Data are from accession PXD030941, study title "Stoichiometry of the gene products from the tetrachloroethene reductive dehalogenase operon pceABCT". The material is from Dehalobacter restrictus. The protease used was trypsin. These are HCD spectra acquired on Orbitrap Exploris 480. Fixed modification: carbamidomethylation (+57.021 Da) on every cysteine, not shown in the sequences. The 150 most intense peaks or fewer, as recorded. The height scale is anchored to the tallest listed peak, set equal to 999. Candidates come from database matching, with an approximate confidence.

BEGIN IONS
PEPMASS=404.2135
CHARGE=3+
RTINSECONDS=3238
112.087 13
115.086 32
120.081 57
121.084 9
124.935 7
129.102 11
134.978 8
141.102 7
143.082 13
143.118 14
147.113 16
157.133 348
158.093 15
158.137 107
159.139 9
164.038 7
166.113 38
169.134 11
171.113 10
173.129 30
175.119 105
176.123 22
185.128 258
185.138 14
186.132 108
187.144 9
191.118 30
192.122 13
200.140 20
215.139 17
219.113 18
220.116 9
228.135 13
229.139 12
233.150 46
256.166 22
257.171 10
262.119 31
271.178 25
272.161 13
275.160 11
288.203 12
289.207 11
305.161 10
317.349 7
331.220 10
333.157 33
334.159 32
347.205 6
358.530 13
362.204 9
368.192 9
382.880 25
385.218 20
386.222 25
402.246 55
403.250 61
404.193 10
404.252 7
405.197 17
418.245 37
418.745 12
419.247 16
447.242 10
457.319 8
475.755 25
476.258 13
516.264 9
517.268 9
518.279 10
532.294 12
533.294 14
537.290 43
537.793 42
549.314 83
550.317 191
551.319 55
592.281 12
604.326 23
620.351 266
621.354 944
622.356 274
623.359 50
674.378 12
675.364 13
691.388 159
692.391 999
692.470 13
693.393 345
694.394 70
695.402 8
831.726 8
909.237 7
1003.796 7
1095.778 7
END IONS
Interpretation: M(ox)LDLLYDRR (90%)
Modified residues: oxidation on M1
Theoretical neutral mass: 1209.6176 Da
Precursor mass error: +0.9 ppm
Intensity explained: 6%
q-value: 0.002
Precursor neutral mass: 1209.619 Da
Order not shown by the fragments: Y6-D7
Explained peaks:
ion	m/z
y1	175.12
y2	331.22
y2^2	166.11
y4^2	305.16
y6^2	418.25
y7^2	475.76
y8^2	532.29
y1-NH3	158.09
y4-NH3	592.28
precursor-CH4SO^3	382.88
imm R-NH3	112.09
y1 iso1	176.12
y6^2 iso1	418.75
y7^2 iso1	476.26